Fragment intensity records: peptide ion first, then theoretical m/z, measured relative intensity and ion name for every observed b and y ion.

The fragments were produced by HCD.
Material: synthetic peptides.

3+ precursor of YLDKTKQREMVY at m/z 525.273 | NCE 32
[182.0812] 959 [y1]
[277.1547] 193 [b2]
[281.1496] 104 [y2]
[392.1816] 87 [b3]
[477.2473] 32 [y7++]
[517.2931] 23 [b8++]
[520.2766] 30 [b4]
[581.8144] 143 [b9++]
[591.8186] 330 [y9++]
[621.3243] 34 [b5]
[647.3347] 964 [b10++]
[649.3321] 999 [y10++]
[696.8688] 789 [b11++]
[705.8741] 834 [y11++]
[825.3923] 165 [y6]
[953.4873] 144 [y7]
[1054.5350] 237 [y8]
[1293.6620] 22 [b10]

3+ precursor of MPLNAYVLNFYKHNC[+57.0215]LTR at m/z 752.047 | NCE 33
[175.1190] 187 [y1]
[229.1005] 172 [b2]
[276.1666] 80 [y2]
[342.1846] 496 [b3]
[389.2507] 28 [y3]
[400.6952] 249 [y6++]
[456.2275] 94 [b4]
[464.7427] 111 [y7++]
[527.2646] 96 [b5]
[546.2744] 75 [y8++]
[549.2814] 133 [y4]
[619.8086] 102 [y9++]
[663.3243] 429 [y5]
[676.8300] 229 [y10++]
[690.3279] 23 [b6]
[733.3721] 417 [y11++]
[782.9063] 417 [y12++]
[789.3964] 57 [b7]
[800.3832] 999 [y6]
[864.4379] 591 [y13++]
[899.9565] 468 [y14++]
[902.4804] 27 [b8]
[928.4781] 408 [y7]
[956.9780] 862 [y15++]
[1013.5200] 455 [y16++]
[1016.5234] 55 [b9]
[1062.0464] 264 [y17++]
[1091.5415] 378 [y8]
[1238.6099] 174 [y9]
[1352.6528] 264 [y10]
[1465.7369] 171 [y11]
[1564.8053] 52 [y12]

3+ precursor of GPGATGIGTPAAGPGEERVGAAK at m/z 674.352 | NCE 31
[145.0972] 4 [y3++]
[147.1128] 100 [y1]
[155.0815] 203 [b2]
[212.1030] 348 [b3]
[218.1499] 62 [y2]
[223.1421] 3 [y5++]
[283.1401] 365 [b4]
[289.1870] 16 [y3]
[301.1927] 24 [y6++]
[346.2085] 41 [y4]
[365.7140] 22 [y7++]
[384.1878] 157 [b5]
[430.2352] 38 [y8++]
[441.2092] 81 [b6]
[445.2769] 20 [y5]
[458.7460] 6 [y9++]
[507.2724] 248 [y10++]
[535.7831] 242 [y11++]
[554.2933] 79 [b7]
[571.3016] 133 [y12++]
[601.3780] 30 [y6]
[606.8202] 35 [y13++]
[611.3148] 18 [b8]
[655.3466] 999 [y14++]
[705.8704] 132 [y15++]
[712.3624] 53 [b9]
[730.4206] 58 [y7]
[734.3812] 456 [y16++]
[790.9232] 103 [y17++]
[819.4339] 302 [y18++]
[859.4632] 17 [y8]
[869.9578] 315 [y19++]
[880.4523] 26 [b11]
[905.4763] 29 [y20++]
[916.4847] 51 [y9]
[933.9871] 122 [y21++]
[937.9714] 7 [b22++]
[951.4894] 9 [b12]
[1008.5109] 12 [b13]
[1013.5374] 154 [y10]
[1070.5588] 206 [y11]
[1141.5961] 101 [y12]
[1212.6332] 40 [y13]
[1309.6859] 203 [y14]
[1410.7335] 7 [y15]
[1467.7550] 25 [y16]

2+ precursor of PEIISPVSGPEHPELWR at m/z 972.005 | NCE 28
[175.1190] 125 [y1]
[227.1026] 580 [b2]
[340.1867] 978 [b3]
[361.1983] 98 [y2]
[453.2708] 287 [b4]
[474.2823] 90 [y3]
[540.3028] 420 [b5]
[604.2964] 61 [y10++]
[637.3555] 23 [b6]
[700.3777] 539 [y5]
[702.3569] 379 [y12++]
[736.4240] 123 [b7]
[745.8730] 407 [y13++]
[802.4150] 225 [y14++]
[823.4560] 97 [b8]
[837.4366] 180 [y6]
[858.9570] 252 [y15++]
[880.4775] 66 [b9]
[923.4783] 62 [y16++]
[1063.5320] 194 [y8]
[1106.5729] 55 [b11]
[1120.5535] 322 [y9]
[1207.5854] 323 [y10]
[1243.6317] 240 [b12]
[1306.6538] 51 [y11]
[1403.7067] 999 [y12]
[1490.7386] 516 [y13]
[1603.8228] 105 [y14]